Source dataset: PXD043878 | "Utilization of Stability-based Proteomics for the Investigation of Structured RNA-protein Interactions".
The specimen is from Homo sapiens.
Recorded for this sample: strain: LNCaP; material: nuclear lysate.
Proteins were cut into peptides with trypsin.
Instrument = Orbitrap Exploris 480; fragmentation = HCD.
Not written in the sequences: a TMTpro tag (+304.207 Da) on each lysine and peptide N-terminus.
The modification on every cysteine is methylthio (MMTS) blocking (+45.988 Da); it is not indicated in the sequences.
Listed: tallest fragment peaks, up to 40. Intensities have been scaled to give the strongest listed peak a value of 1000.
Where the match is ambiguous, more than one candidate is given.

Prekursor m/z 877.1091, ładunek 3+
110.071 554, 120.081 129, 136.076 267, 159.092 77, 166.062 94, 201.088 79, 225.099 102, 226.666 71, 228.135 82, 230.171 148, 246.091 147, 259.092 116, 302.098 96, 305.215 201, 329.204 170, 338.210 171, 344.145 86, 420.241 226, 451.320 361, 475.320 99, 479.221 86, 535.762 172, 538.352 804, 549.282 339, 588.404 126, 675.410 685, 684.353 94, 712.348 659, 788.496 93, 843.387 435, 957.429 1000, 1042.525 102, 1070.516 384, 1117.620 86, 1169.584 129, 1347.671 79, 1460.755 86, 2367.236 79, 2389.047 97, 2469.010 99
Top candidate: DEYMNLVLDDAEEIHSK [99%]
Modified residues: only the fixed ones
Elemental formula: C102[13C]14H183N23[15N]4O39S
Monoisotopic mass: 2628.3238 Da
Precursor mass error: -7.0 ppm
Share of listed intensity explained: 86%
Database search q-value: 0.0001
Neutral mass: 2628.305 Da
Annotation: y1 (451.320); y2 (538.352); y3 (675.410); y3++ (338.210); y4 (788.496); y7 (1117.620); y9 (1347.671); y10 (1460.755); b1 (420.241); b2 (549.282); b3 (712.348); b4 (843.387); b5 (957.429); b6 (1070.516); b7 (1169.584); y3-H2O++ (329.204); a3 (684.353); a6 (1042.525); internal AE (201.088); internal HS (225.099); internal NL (228.135); internal MN (246.091); internal EE (259.092); internal DDA (302.098); internal LDD (344.145); Imm-H (110.071); Imm-Y (136.076); intact tag (305.215)